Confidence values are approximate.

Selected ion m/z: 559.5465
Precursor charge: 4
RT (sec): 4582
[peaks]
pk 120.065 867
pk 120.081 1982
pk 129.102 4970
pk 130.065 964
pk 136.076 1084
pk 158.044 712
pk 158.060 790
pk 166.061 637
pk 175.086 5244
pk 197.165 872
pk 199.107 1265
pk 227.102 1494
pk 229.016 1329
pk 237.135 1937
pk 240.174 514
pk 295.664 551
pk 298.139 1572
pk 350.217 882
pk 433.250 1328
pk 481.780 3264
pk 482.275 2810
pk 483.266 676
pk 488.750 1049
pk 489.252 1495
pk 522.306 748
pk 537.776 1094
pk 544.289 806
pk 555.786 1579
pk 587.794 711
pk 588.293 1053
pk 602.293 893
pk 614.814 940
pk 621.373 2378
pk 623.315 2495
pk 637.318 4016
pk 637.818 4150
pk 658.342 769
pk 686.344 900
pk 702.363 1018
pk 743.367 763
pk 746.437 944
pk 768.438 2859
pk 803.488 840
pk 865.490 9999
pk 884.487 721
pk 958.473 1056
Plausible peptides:
* KIEC(+57.02)GPKYPEAPPFVRFVT, probability 0.90
Modifications: carbamidomethylation on C4
Elemental formula: C105H159N25O27S
Backbone bonds with an ion: 8 of 18
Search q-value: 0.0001
Organism: Homo sapiens
Annotated peaks:
| m/z | ion |
|---|---|
| 120.065 | y1 |
| 120.081 | imm F |
| 136.076 | imm Y |
| 199.107 | int. PE-CO |
| 227.102 | int. PE |
| 298.139 | int. PEA |
| 433.250 | y7 2+ |
| 481.780 | y8 2+ |
| 488.750 | b8 2+ |
| 522.306 | y4 |
| 588.293 | b5 |
| 621.373 | y5 |
| 637.318 | b11 2+ |
| 637.818 | b11 2+ isotope |
| 746.437 | int. PFVRFV |
| 768.438 | y6 |
| 865.490 | y7 |
| 958.473 | b8-H2O |

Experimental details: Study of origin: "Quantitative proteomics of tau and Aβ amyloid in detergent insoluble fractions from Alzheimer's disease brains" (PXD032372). The biological material was derived from Homo sapiens. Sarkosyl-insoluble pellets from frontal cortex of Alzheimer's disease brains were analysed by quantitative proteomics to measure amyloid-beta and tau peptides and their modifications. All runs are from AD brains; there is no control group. Recorded for this sample: material: frontal cortex; clinical group: Alzheimer's disease. Peptides were generated by digestion with Lys-N. Peptides were fragmented with HCD and the spectra were recorded on Orbitrap Eclipse.